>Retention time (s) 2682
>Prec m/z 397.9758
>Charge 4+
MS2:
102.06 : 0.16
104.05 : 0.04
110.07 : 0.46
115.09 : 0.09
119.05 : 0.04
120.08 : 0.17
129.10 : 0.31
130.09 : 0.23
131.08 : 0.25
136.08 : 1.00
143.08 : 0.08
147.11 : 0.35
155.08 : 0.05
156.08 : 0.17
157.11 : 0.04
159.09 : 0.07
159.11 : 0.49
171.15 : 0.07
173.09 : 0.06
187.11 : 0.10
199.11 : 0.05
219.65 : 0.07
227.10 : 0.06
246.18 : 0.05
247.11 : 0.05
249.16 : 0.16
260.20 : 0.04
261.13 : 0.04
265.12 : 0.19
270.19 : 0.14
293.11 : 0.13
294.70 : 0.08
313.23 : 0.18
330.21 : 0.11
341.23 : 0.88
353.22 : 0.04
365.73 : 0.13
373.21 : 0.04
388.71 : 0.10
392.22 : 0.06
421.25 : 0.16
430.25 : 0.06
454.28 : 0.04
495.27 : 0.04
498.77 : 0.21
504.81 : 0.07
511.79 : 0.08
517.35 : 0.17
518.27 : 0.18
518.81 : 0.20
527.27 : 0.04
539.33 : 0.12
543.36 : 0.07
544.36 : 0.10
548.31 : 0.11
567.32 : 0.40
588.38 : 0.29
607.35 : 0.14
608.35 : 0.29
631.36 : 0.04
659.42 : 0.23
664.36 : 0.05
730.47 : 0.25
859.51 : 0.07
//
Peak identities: immonium E (102.06) | int(AA-CO) (115.09) | y1-H2O (129.10) | y1-NH3 (130.09) | immonium Y (136.08) | int(AA) (143.08) | y1 (147.11) | int(AT-H2O) (155.08) | int(AT) (173.09) | int(PE-CO) (199.11) | b4 2+ (219.65) | int(PE) (227.10) | y2 (260.20) | int(EY-CO) (265.12) | b2 (270.19) | int(EY) (293.11) | y5 2+ (294.70) | a3 (313.23) | y6 2+ (330.21) | b3 (341.23) | y7 2+ (365.73) | y8 2+ (430.25) | y9 2+ (511.79) | y4 (517.35) | a5 (539.33) | b5 (567.32) | y5 (588.38) | y6 (659.42) | y7 (730.47) | y8 (859.51)
Peptide call: RLAPEYEAAATRLK - 99%
Modifications: none
Calculated monoisotopic mass: 1587.8733 Da
Protein match: Protein disulfide-isomerase A3 (Pdia3, P27773)
Species: Mus musculus
Order taken from the database: R1-L2, T11-R12

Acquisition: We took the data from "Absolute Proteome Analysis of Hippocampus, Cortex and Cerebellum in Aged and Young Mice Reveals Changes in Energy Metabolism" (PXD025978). Source organism: Mus musculus. Recorded for this sample: strain: C57BL/10J; extract: SDS lysate, MED FASP LysC and trypsin digest. Proteins were proteolysed with trypsin. These are HCD spectra acquired on Q Exactive HF.